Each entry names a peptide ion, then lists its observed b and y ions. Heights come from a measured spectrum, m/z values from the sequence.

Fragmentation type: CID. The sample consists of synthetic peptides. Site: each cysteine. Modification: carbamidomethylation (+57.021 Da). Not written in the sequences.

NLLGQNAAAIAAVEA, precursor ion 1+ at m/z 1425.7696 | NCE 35
711.3784 3 b7
782.4155 4 b8
853.4526 9 b9
966.5367 29 b10
1037.5739 23 b11
1085.5586 3 y12
1108.6110 33 b12
1198.6426 2 y13
1207.6793 100 b13
1336.7219 56 b14

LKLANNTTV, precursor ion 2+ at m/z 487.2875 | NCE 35
219.1339 28 y2
242.1863 45 b2
320.1816 13 y3
355.2704 7 b3
378.2242 3 b7++
426.3075 57 b4
428.7480 54 b8++
430.7455 7 y8++
434.2245 16 y4
540.3504 24 b5
548.2675 43 y5
619.3046 13 y6
654.3933 21 b6
732.3887 76 y7
755.4410 45 b7
856.4887 100 b8
860.4836 4 y8

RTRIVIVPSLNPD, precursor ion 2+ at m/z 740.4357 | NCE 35
231.0975 12 y2
345.1405 3 y3
370.2505 2 b6++
414.2572 3 b3
419.7847 5 b7++
468.3111 4 b8++
511.8271 16 b9++
527.3412 2 b4
545.2566 3 y5
568.3691 25 b10++
611.8613 22 y11++
625.3906 100 b11++
626.4097 98 b5
642.3093 31 y6
662.3852 2 y12++
673.9170 58 b12++
838.5621 37 b7
935.6149 1 b8
953.5302 1 y9
1022.6469 3 b9
1066.6143 2 y10
1135.7310 5 b10
1222.7155 2 y11
1249.7739 11 b11
1323.7631 4 y12

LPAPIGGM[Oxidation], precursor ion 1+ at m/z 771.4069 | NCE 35
280.0962 6 y3
282.1812 2 b3
379.2340 5 b4
393.1802 1 y4
490.2330 100 y5
492.3181 14 b5
549.3395 9 b6
561.2701 28 y6
606.3610 13 b7
658.3229 12 y7

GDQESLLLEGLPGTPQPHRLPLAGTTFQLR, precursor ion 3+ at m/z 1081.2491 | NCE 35
686.9066 1 y12++
743.3570 4 b7
803.9625 7 y14++
822.4468 1 y7
856.4411 4 b8
893.4839 2 y8
916.5181 15 y16++
967.0419 5 y17++
985.4836 5 b9
995.5527 4 y18++
1006.5680 2 y9
1013.5212 4 b19++
1042.5051 4 b10
1044.0791 100 y19++
1070.0632 3 b20++
1100.6211 6 y20++
1103.6207 7 y10
1129.1318 39 y21++
1155.5892 10 b11
1175.1317 1 b22++
1193.6531 24 y22++
1406.7953 3 y26++
1410.7111 1 b14
1471.3165 1 y27++
1635.8224 1 b16

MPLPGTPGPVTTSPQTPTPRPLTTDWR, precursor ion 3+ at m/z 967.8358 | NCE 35
342.1846 7 b3
361.1983 38 y2
597.3065 8 b6
670.3595 1 y11++
751.3807 1 b8
833.4390 5 y14++
848.4335 28 b9
876.9550 7 y15++
927.4789 6 y16++
947.5019 2 b10
978.0027 6 y17++
1076.0632 8 y19++
1104.5740 6 y20++
1141.6113 1 y9
1153.1003 100 y21++
1163.1172 1 b23++
1203.6243 5 y22++
1232.1350 9 y23++
1236.6293 2 b13
1271.1545 84 b25++
1280.6614 75 y24++
1337.2034 10 y25++
1385.7297 4 y26++

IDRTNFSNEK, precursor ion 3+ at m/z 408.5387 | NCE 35
229.1183 4 b2
239.1188 2 y4++
300.6586 7 b5++
312.6530 11 y5++
374.1928 9 b6++
385.2194 4 b3
390.1983 12 y3
477.2303 42 y4
486.2671 2 b4
498.2489 29 y8++
539.2516 3 b9++
555.7623 100 y9++
600.3100 8 b5
624.2988 16 y5
747.3784 1 b6

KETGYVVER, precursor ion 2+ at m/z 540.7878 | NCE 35
175.1190 16 y1
208.6106 4 b4++
258.1448 12 b2
290.1423 2 b5++
304.1616 8 y2
333.1845 2 y5++
359.1925 5 b3
389.2107 5 b7++
403.2299 13 y3
412.2191 3 y7++
416.2140 7 b4
476.7404 11 y8++
502.2984 24 y4
579.2773 5 b5
665.3617 13 y5
678.3457 5 b6
722.3832 28 y6
777.4141 3 b7
823.4308 100 y7
906.4567 13 b8
952.4734 88 y8

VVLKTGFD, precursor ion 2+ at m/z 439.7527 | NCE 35
199.1441 32 b2
312.2282 3 b3
390.2185 2 y7++
567.2773 7 y5
680.3614 100 y6
745.4607 3 b7
779.4298 3 y7